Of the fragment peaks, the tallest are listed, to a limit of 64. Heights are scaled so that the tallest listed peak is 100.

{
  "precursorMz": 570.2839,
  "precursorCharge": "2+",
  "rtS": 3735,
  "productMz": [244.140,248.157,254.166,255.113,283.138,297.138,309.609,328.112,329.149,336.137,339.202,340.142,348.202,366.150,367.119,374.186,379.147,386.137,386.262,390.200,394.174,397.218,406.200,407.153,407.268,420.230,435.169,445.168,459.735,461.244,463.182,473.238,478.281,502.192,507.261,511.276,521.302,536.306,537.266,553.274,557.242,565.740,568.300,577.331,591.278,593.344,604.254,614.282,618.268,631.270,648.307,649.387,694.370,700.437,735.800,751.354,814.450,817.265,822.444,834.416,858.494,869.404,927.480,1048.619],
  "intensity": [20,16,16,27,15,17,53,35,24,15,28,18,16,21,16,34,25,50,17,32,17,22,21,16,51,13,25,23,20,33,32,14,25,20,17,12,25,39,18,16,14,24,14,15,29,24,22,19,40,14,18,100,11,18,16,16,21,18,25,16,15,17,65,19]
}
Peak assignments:
y(3) +FLK 407.27
y(4) +E 536.31
y(5) +L 649.39
y(7) +DY 927.48
b(3) +DPD 328.11
b(5) +YL 604.25
LEF internal 390.20
Rank 1: DPDYLEFLK
Confidence: very high, 99%
Molecular formula: C54H78N10O17
Calculated monoisotopic mass: 1138.5546 Da
Mass error: -1.2 ppm
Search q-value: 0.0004
Observed mass: 1138.553 Da

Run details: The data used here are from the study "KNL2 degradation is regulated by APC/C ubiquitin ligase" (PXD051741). The sample was taken from Arabidopsis thaliana. Conditions of this sample: extract: IgG bead affinity purification, in-gel tryptic digest. Digest: trypsin. Measurements were performed with maXis as the instrument.